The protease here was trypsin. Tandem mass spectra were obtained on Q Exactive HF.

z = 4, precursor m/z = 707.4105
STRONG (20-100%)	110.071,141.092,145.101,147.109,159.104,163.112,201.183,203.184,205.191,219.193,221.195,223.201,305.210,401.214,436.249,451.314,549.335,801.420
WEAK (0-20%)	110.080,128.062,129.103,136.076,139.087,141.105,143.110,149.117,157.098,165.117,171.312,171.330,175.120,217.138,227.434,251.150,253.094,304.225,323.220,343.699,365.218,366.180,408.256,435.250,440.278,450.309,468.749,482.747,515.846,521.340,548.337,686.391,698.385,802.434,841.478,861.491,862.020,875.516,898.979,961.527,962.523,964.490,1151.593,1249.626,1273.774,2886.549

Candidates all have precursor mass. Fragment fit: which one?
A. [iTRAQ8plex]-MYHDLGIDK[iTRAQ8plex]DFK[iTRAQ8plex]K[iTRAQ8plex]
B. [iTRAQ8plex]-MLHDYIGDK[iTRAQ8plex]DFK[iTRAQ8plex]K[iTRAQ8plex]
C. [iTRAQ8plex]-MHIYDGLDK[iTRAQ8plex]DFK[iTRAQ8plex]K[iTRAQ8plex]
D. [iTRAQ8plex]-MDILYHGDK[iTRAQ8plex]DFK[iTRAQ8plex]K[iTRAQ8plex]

[iTRAQ8plex]-MLHDYIGDK[iTRAQ8plex]DFK[iTRAQ8plex]K[iTRAQ8plex], candidate B. Count the b and y ions that match: 8 for A, 13 for B, 10 for C and 6 for D.

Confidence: 99%
Peak annotations:
- imm. H, 110.071
- imm. Y, 136.076
- intact tag, 305.210
- b(3)^2+, 343.699
- b(4)^2+, 401.214
- a(1), 408.256
- b(1), 436.249
- y(1), 451.314
- b(5)^2+, 482.747
- y(3)^2+, 515.846
- a(2), 521.340
- b(2), 549.335
- b(3), 686.391
- b(4), 801.420
- b(9)^2+, 841.478
- b(10)^2+, 898.979
- b(5), 964.490
- b(8), 1249.626